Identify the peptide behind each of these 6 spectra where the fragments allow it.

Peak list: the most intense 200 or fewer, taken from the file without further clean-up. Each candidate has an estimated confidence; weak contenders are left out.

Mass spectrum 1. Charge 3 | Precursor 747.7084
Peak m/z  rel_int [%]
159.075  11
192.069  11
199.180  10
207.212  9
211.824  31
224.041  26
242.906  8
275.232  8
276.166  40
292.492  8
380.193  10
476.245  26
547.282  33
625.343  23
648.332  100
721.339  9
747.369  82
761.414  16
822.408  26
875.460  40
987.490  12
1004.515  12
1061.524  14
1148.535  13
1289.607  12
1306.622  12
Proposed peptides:
* LEHTINNLSASGENLTAAE[Methyl]SR 0.50
* LEHTINNLSASGENLTAAESR[Methyl] 0.40
Ion assignments under the best match:
476.245  y4+
547.282  y5+
648.332  y6+
761.414  y7+
875.460  y8+
1004.515  y9+
1061.524  y10+
1306.622  y13+
380.193  b3+
822.408  b7+
1289.607  y13-NH3+
159.075  int. SA

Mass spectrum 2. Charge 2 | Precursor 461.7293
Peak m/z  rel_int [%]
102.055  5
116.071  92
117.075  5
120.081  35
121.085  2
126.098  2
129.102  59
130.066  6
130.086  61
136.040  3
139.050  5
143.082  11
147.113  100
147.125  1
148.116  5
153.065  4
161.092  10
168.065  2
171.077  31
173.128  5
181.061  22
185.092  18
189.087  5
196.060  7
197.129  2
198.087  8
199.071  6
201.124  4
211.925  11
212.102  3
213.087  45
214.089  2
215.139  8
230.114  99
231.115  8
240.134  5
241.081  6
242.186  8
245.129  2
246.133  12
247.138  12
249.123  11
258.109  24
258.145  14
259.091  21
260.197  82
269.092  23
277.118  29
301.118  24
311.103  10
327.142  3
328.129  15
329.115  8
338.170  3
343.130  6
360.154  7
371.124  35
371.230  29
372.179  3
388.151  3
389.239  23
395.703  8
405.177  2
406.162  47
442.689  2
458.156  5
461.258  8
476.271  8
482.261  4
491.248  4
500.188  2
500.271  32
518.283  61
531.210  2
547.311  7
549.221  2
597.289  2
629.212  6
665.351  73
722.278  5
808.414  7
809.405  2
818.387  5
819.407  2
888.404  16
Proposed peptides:
* NE[Methyl]FEEIK 0.90
Molecular formula: C41H63N9O15
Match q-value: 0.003
Ion assignments:
147.113  y1+
260.197  y2+
389.239  y3+
518.283  y4+
665.351  y5+
808.414  y6+
258.109  b2+
405.177  b3+
129.102  y1-H2O+
130.086  y1-NH3+
242.186  y2-H2O+
371.230  y3-H2O+
500.271  y4-H2O+
395.703  y6-H2O++
241.081  b2-NH3+
388.151  b3-NH3+
230.114  a2+
249.123  int. FE-CO
259.091  int. EE
277.118  int. FE
372.179  int. EEI
406.162  int. FEE
549.221  int. E[Methyl]FEE
102.055  Imm-E
120.081  Imm-F
121.085  Imm-F isotope
148.116  y1+ isotope
231.115  a2+ isotope

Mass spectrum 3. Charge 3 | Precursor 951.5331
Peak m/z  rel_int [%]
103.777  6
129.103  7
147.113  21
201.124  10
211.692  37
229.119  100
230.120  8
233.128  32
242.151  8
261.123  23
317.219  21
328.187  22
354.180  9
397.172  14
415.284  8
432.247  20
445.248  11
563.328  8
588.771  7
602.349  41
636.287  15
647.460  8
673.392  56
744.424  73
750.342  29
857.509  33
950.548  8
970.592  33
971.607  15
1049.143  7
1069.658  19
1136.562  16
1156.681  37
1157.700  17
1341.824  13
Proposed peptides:
* VEVRSVDPAANPYLALSVLLAAGLDGIK selected as M+1 0.60
* VEVRSVDPAAN[Deamidated]PYLALSVLLAAGLDGIK 0.25
Ion assignments under the best match:
147.113  y1+
317.219  y3+
432.247  y4+
602.349  y6+
673.392  y7+
744.424  y8+
857.509  y9+
970.592  y10+
1069.658  y11+
1156.681  y12+
229.119  b2+
328.187  b3+
129.103  y1-H2O+
201.124  a2+
233.128  int. PY-CO
242.151  int. AGL
261.123  int. PY
354.180  int. PAAN
445.248  int. PYLA
230.120  b2+ isotope

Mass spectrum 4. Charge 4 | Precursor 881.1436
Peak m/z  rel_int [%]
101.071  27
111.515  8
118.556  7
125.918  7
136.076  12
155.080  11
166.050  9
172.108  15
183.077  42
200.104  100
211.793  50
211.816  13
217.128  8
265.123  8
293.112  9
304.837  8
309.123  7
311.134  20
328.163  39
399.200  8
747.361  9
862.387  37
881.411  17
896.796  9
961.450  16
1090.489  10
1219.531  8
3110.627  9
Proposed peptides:
* AQQAQGGANAEGKADDNVVDAEYEEVN[Deamidated]DDQNKK 0.80
Ion assignments:
747.361  y6+
862.387  y7+
961.450  y8+
1090.489  y9+
1219.531  y10+
200.104  b2+
328.163  b3+
399.200  b4+
183.077  b2-NH3+
311.134  b3-NH3+
172.108  a2+
293.112  int. EY
101.071  Imm-Q
136.076  Imm-Y

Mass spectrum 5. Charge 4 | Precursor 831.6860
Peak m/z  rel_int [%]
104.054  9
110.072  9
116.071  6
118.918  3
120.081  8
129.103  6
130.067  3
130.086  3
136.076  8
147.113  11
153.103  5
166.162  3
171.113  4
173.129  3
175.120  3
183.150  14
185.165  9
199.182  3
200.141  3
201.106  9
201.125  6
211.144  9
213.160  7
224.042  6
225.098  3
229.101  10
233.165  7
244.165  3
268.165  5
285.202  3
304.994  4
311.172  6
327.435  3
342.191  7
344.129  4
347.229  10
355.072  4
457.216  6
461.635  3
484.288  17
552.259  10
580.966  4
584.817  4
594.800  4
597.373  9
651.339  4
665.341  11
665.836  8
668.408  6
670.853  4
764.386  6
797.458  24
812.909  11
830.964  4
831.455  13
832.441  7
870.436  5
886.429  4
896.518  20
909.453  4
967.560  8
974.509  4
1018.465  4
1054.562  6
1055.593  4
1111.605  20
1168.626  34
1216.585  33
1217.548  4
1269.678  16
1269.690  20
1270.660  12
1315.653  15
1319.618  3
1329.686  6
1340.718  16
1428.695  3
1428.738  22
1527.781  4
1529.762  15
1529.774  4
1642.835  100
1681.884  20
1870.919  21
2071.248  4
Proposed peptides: unassigned

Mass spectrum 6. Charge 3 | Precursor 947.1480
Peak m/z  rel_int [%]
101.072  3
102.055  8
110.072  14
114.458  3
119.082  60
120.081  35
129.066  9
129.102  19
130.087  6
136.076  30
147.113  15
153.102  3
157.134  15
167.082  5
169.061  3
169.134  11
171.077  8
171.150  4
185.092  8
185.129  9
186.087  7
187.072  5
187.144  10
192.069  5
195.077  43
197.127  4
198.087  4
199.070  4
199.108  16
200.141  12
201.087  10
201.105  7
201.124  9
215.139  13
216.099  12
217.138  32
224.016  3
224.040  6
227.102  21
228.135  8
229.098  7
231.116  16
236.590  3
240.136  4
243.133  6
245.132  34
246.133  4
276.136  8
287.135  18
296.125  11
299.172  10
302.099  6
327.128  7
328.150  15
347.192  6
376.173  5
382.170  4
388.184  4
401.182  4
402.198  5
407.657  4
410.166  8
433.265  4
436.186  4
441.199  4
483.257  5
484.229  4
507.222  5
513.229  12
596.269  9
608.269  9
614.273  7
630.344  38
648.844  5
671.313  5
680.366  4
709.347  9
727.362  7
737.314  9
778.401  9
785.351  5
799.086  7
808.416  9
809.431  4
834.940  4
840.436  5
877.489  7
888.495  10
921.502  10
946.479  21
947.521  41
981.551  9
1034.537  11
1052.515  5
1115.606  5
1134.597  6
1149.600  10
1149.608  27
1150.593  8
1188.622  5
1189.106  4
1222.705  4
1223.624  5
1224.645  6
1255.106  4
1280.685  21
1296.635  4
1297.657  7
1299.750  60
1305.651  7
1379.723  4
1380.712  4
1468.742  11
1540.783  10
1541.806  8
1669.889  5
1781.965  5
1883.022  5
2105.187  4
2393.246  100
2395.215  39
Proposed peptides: unknown

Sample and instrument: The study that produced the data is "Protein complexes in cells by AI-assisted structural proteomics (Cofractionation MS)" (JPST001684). organism=Bacillus subtilis subsp. subtilis str. 168. Enzyme used for proteolysis: trypsin. Spectra were acquired on Q Exactive.